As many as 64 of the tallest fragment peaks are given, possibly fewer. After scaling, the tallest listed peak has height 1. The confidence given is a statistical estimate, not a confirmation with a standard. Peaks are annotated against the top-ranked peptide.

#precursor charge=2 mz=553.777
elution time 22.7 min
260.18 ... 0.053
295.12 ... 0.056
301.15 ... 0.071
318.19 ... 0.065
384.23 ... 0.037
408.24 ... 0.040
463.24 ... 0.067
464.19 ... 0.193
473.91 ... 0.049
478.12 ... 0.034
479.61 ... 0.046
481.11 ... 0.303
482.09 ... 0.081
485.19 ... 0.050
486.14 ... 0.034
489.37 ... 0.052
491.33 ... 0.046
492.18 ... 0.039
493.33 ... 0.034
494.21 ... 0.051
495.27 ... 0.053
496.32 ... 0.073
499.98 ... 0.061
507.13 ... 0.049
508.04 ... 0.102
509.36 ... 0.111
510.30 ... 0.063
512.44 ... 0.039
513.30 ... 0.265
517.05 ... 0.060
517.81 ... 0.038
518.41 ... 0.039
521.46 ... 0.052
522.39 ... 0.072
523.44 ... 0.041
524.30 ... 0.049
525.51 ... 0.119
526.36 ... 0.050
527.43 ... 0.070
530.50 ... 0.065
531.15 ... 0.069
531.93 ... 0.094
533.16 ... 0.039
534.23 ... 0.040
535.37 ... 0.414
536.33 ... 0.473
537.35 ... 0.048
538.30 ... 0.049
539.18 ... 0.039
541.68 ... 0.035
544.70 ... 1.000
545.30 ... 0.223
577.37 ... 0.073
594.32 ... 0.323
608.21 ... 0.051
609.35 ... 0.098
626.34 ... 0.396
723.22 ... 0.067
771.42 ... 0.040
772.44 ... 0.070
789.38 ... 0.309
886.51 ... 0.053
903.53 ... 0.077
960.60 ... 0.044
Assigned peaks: 318.19 = y3 +NGQ; 481.11 = y4 +Y; 594.32 = y5 +L; 384.23 = b4; 513.30 = b5 +E; 626.34 = b6 +L; 789.38 = b7 +Y; 903.53 = b8 +N; 960.60 = b9 +G; 301.15 = y3-17; 463.24 = y4-18; 464.19 = y4-17; 495.27 = b5-18; 496.32 = b5-17; 609.35 = b6-17; 771.42 = b7-18; 772.44 = b7-17; 886.51 = b8-17; 544.70 = parent-18^2; 482.09 = y4+i
Hits: {"VGLNELYNGQ": "99%"}
Bond coverage: 6 of 9 | Order not fixed by the main ion series: V1-N4

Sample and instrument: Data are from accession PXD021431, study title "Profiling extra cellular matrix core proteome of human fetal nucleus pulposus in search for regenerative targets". Sample origin: Homo sapiens. The sample: material: nucleus pulposus tissue; extract: total protein (RIPA and 2% SDS), SDS-PAGE pre-fractionated. Protease used: trypsin. Acquisition: CID on LTQ Orbitrap Velos. Fragments were measured at unit resolution, so match them within 0.5 m/z.